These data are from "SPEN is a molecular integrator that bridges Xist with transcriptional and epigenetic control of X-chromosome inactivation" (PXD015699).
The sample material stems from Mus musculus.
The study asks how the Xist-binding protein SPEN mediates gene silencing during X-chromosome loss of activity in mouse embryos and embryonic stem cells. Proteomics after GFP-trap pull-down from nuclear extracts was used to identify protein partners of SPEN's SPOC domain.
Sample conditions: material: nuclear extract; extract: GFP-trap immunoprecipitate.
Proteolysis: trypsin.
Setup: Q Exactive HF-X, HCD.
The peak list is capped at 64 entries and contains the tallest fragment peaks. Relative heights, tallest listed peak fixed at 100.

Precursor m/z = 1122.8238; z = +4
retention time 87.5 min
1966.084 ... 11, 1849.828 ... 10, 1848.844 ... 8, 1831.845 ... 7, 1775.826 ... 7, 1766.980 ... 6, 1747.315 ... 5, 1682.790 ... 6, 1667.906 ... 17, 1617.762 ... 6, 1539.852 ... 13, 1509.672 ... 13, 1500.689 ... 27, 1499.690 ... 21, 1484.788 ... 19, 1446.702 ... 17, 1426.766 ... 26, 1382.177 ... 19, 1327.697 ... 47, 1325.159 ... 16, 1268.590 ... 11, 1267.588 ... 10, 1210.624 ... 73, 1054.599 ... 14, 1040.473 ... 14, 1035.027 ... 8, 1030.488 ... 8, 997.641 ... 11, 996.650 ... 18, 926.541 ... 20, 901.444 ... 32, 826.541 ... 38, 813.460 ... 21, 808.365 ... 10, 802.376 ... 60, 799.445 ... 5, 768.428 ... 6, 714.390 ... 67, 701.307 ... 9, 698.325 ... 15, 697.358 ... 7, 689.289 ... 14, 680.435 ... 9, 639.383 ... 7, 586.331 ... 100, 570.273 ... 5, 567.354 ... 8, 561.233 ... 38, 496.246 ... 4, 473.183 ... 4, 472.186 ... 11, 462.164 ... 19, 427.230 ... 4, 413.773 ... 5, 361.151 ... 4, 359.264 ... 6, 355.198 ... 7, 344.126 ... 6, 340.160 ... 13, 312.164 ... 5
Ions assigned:
b22²⁺	1210.624
y7	826.541
y13	1484.788
b25²⁺	1382.177
y9	996.650
y18²⁺	1035.027
b33²⁺	1831.845
b29²⁺	1617.762
y3	359.264
y14²⁺	799.445
y7²⁺	413.773
Peptide candidates:
1) ALDRCSEGSFLLTTFPRPVTVEPMDQLDDEEGLPEKLVIK (possible)
Observed mass: 4487.266 Da